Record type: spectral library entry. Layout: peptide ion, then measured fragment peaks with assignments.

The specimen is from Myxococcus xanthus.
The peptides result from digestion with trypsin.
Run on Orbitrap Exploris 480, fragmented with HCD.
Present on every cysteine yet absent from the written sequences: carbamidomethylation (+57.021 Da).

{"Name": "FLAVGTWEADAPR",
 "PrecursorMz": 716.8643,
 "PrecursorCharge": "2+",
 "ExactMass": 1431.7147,
 "mz": [261.159, 263.102, 272.171, 281.113, 296.132, 300.155, 332.196, 343.207, 403.271, 411.165, 416.298, 458.238, 472.251, 520.210, 524.241, 529.276, 532.815, 549.837, 585.355, 595.284, 600.347, 629.410, 642.871, 643.356, 658.313, 662.320, 687.372, 690.318, 699.361, 707.388, 710.369, 742.494, 775.367, 776.932, 777.422, 803.423, 812.447, 826.518, 844.393, 845.407, 850.439, 855.582, 868.987, 882.435, 888.445, 912.603, 926.505, 927.551, 945.442, 962.008, 962.523, 984.448, 1002.462, 1019.491, 1040.540, 1041.648, 1083.523, 1098.658, 1101.532, 1154.577, 1169.708, 1170.699, 1172.568, 1179.645],
 "abundance": [69, 17, 8, 5, 13, 9, 58, 19, 8, 8, 7, 8, 12, 9, 6, 13, 7, 11, 29, 17, 9, 38, 8, 6, 22, 11, 5, 9, 9, 14, 5, 48, 6, 21, 26, 6, 11, 10, 28, 9, 6, 8, 6, 6, 8, 39, 10, 13, 20, 16, 20, 12, 100, 10, 6, 8, 8, 13, 34, 7, 7, 7, 47, 6],
 "ion": ["b2", "", "y2", "", "", "", "b3", "y3", "", "", "", "y4", "", "", "", "y5", "", "", "", "", "", "", "", "", "y6", "", "", "", "", "", "", "", "", "", "", "", "", "", "y7", "", "", "", "", "", "", "", "", "", "y8", "", "", "y9-H2O", "y9", "", "", "", "y10-H2O", "", "y10", "", "", "", "y11", ""]}
Estimated confidence: confident

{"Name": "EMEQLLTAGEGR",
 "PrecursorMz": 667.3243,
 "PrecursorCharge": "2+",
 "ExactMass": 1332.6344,
 "mz": [258.109, 261.091, 284.161, 288.203, 310.158, 325.188, 341.017, 353.180, 354.168, 355.069, 359.026, 361.182, 371.191, 372.122, 389.148, 390.134, 400.258, 407.159, 418.204, 429.089, 463.755, 467.239, 472.191, 489.241, 495.217, 500.178, 503.777, 518.187, 556.271, 565.272, 568.242, 586.258, 590.289, 603.286, 613.262, 631.271, 633.296, 649.339, 651.855, 652.346, 658.331, 685.364, 703.373, 732.361, 798.420, 799.415, 800.409, 816.457, 838.500, 849.945, 850.439, 890.438, 906.469, 912.478, 927.484, 933.455, 944.516, 949.519, 961.490, 1006.540, 1073.558, 1129.545, 1130.568, 1147.554],
 "abundance": [19, 13, 4, 6, 7, 3, 4, 6, 3, 4, 6, 3, 4, 15, 14, 7, 5, 3, 31, 3, 5, 3, 3, 34, 4, 23, 9, 8, 3, 3, 3, 3, 91, 4, 14, 9, 16, 6, 3, 3, 6, 5, 100, 9, 3, 3, 5, 51, 5, 3, 4, 4, 3, 3, 6, 5, 25, 5, 5, 5, 25, 5, 3, 4],
 "ion": ["internal EQ", "b2", "", "", "", "", "", "internal EQL-H2O", "", "", "", "y3", "internal EQL", "b3-H2O", "internal MEQ", "b3", "", "", "y4", "", "y9-H2O++", "", "", "y5", "", "b4-H2O", "", "b4", "", "", "", "", "y6", "", "b5-H2O", "b5", "", "", "", "", "", "y7-H2O", "y7", "", "", "", "", "y8", "", "", "", "", "", "", "y9-NH3", "", "y9", "", "", "", "y10", "", "", ""]}
Estimated confidence: confident

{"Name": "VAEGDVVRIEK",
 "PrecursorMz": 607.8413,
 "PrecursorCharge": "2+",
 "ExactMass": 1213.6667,
 "mz": [258.145, 260.198, 261.125, 272.125, 276.157, 284.162, 289.115, 300.156, 302.098, 302.170, 331.236, 348.194, 360.196, 361.200, 362.197, 389.240, 394.166, 395.164, 407.191, 458.267, 460.273, 472.205, 499.783, 513.782, 522.262, 522.788, 539.716, 545.342, 558.308, 585.295, 589.280, 590.297, 598.825, 599.802, 644.410, 659.349, 703.332, 743.478, 769.418, 772.416, 777.346, 787.431, 795.358, 798.422, 826.447, 850.401, 857.477, 858.505, 876.417, 886.478, 898.466, 915.526, 939.528, 952.438, 964.446, 969.487, 985.539, 987.495, 998.562, 1021.476, 1026.561, 1044.567, 1068.558, 1115.604],
 "abundance": [12, 5, 8, 5, 9, 17, 6, 11, 6, 5, 6, 12, 18, 31, 9, 7, 14, 17, 13, 13, 6, 9, 10, 30, 9, 58, 5, 18, 85, 6, 7, 10, 11, 7, 30, 35, 5, 32, 5, 7, 13, 6, 7, 6, 9, 9, 5, 19, 6, 12, 15, 93, 9, 5, 8, 5, 14, 5, 19, 11, 8, 100, 19, 40],
 "ion": ["y2-H2O", "", "", "internal GDV", "y2", "", "", "b3", "internal EGD", "", "", "", "", "", "", "y3", "", "", "", "y8++", "", "b5", "", "y9-H2O++", "", "y9++", "", "y4", "y10++", "", "", "", "", "", "y5", "", "", "y6", "", "", "", "", "", "", "b8", "", "", "y7", "", "", "", "y8", "b9", "", "", "", "", "", "", "", "y9-H2O", "y9", "", "y10"]}
Estimated confidence: confident

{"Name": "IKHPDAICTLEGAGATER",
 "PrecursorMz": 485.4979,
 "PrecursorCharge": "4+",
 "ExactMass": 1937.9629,
 "mz": [258.132, 260.162, 302.656, 304.162, 309.841, 310.167, 322.164, 338.204, 355.234, 373.191, 374.229, 380.203, 388.232, 405.208, 408.208, 420.255, 422.736, 426.710, 429.259, 435.751, 444.285, 453.219, 462.223, 464.257, 468.238, 468.746, 473.263, 476.242, 504.768, 509.758, 515.258, 518.764, 533.268, 541.279, 545.328, 554.847, 561.311, 566.300, 575.307, 598.306, 604.310, 616.370, 661.327, 668.338, 711.447, 715.441, 727.445, 729.450, 742.423, 758.441, 759.407, 766.397, 772.359, 775.447, 781.405, 790.369, 811.408, 812.410, 840.486, 857.522, 870.498, 874.426, 1018.517, 1036.528],
 "abundance": [17, 5, 5, 9, 10, 9, 6, 7, 6, 14, 6, 17, 11, 39, 6, 14, 6, 5, 9, 7, 20, 5, 6, 16, 17, 6, 9, 21, 6, 19, 9, 33, 92, 10, 14, 5, 8, 8, 15, 9, 13, 31, 61, 11, 5, 6, 8, 100, 10, 92, 53, 8, 12, 10, 7, 43, 5, 11, 15, 15, 6, 11, 6, 9],
 "ion": ["y5-H2O++", "", "y6++", "y2", "", "", "y7-H2O++", "", "", "", "", "", "b7++", "y3", "", "", "", "", "", "", "", "", "", "", "b8++", "", "", "y4", "", "b9-H2O++", "y5-H2O", "b9++", "y5", "", "", "", "", "b10-H2O++", "b10++", "", "y6", "", "y7", "b12++", "", "", "", "", "", "", "", "", "y8-H2O", "b7", "", "y8", "", "", "", "", "", "b17-NH3++", "b9-H2O", "b9"]}
Estimated confidence: confident

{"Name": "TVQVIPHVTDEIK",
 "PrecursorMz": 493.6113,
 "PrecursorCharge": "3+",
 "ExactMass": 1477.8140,
 "mz": [254.150, 260.197, 272.166, 280.141, 284.197, 286.141, 319.174, 323.207, 324.202, 329.182, 341.219, 367.234, 371.231, 380.198, 385.244, 389.240, 390.208, 398.904, 420.907, 421.226, 428.259, 461.252, 466.243, 469.751, 484.800, 487.758, 489.278, 501.258, 504.273, 526.294, 543.273, 547.243, 550.264, 558.311, 597.852, 599.280, 602.361, 604.323, 605.318, 630.850, 631.348, 639.847, 640.345, 655.818, 674.352, 679.307, 683.357, 703.411, 704.386, 742.420, 750.387, 752.371, 760.432, 792.388, 816.381, 841.442, 855.507, 873.515, 874.506, 878.480, 938.494, 1002.484, 1003.509, 1051.579],
 "abundance": [4, 12, 3, 4, 3, 4, 6, 7, 3, 5, 8, 3, 3, 4, 4, 3, 13, 5, 4, 17, 6, 3, 4, 54, 5, 3, 20, 3, 3, 5, 4, 7, 5, 4, 16, 6, 12, 3, 13, 14, 28, 7, 9, 7, 4, 8, 9, 8, 16, 8, 4, 6, 100, 9, 5, 8, 3, 20, 10, 3, 54, 6, 3, 9],
 "ion": ["", "y2", "", "", "", "", "", "", "", "b3", "internal QVI", "", "y3-H2O", "", "", "y3", "", "", "", "y7++", "", "", "", "y8++", "", "", "", "", "y4", "y9++", "", "", "internal PHVTD", "", "", "", "", "", "y5", "y11-H2O++", "y11-NH3++", "", "", "", "", "internal PHVTDE", "", "", "y6", "", "", "", "", "", "", "y7", "", "", "b8", "", "y8", "", "", "y9"]}
Estimated confidence: confident